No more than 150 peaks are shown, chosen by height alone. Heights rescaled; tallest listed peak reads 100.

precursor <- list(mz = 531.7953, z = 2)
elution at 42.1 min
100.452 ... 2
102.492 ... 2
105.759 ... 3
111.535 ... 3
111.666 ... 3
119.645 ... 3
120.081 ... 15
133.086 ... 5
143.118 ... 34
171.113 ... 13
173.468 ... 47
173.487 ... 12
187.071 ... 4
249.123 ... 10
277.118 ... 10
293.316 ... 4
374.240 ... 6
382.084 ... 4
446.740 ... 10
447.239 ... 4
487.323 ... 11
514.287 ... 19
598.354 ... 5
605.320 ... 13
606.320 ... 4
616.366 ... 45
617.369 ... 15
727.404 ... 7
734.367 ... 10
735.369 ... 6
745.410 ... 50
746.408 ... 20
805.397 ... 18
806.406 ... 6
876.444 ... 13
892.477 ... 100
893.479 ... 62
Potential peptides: {"AVFEELNLK": "99%"}
Theoretical neutral mass: 1061.5757 Da | Share of listed intensity explained: 70% | Cleavages seen: 5 of 8 | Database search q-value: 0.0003 | Protein match: Geranyltranstransferase Fps1 (fps1, B6K405) | Organism: Schizosaccharomyces japonicus
Peak identities: {"120.081": "imm. F", "143.118": "a2", "171.113": "b2", "249.123": "internal FE-CO", "277.118": "internal FE", "374.240": "y3", "446.740": "y7 2+", "447.239": "y7 2+ 13C", "487.323": "y4", "598.354": "y5-H2O", "616.366": "y5", "617.369": "y5 13C", "727.404": "y6-H2O", "745.410": "y6", "746.408": "y6 13C", "892.477": "y7", "893.479": "y7 13C"}

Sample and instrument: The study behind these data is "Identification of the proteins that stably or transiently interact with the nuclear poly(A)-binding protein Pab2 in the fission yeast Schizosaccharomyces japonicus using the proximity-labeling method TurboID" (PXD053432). Organism: Schizosaccharomyces japonicus. Experimental condition: material: vegetative cells; genotype: Pab2-TurboID fusion; treatment: bait: Pab2-TurboID proximity labeling; extract: streptavidin enrichment of biotinylated proteins. Proteolysis: trypsin. Run on Orbitrap Fusion, fragmented with HCD.